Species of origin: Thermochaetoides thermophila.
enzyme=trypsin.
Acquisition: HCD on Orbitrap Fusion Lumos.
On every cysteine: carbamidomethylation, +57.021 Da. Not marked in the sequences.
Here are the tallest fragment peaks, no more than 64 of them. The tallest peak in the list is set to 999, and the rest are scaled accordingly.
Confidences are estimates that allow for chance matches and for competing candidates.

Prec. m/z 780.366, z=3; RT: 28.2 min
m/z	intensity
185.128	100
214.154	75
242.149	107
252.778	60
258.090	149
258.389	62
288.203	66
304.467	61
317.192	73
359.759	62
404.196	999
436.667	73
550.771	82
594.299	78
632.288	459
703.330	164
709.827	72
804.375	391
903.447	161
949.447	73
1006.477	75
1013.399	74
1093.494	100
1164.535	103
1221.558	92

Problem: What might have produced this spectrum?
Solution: ALGAQQHDGAGSAGNTVTAPMPCK (99%)

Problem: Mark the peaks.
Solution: 185.128 -> b2, 214.154 -> a3, 242.149 -> b3, 258.090 -> int(PC), 404.196 -> y3, 550.771 -> y10-H2O^2+, 632.288 -> y5, 703.330 -> y6, 709.827 -> b16-H2O^2+, 804.375 -> y7, 903.447 -> y8, 949.447 -> b10, 1006.477 -> b11, 1093.494 -> b12, 1164.535 -> b13, 1221.558 -> b14

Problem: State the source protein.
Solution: Acetyl-CoA hydrolase (CTHT_0015140, G0S1X1, Chaetomium thermophilum), residues 1310 to 1333.

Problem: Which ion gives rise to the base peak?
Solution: The peak at m/z 404.196 is assigned to y3, which represents the last 3 residues (PCK), charge 1+.

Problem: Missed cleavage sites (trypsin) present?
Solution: No site was missed.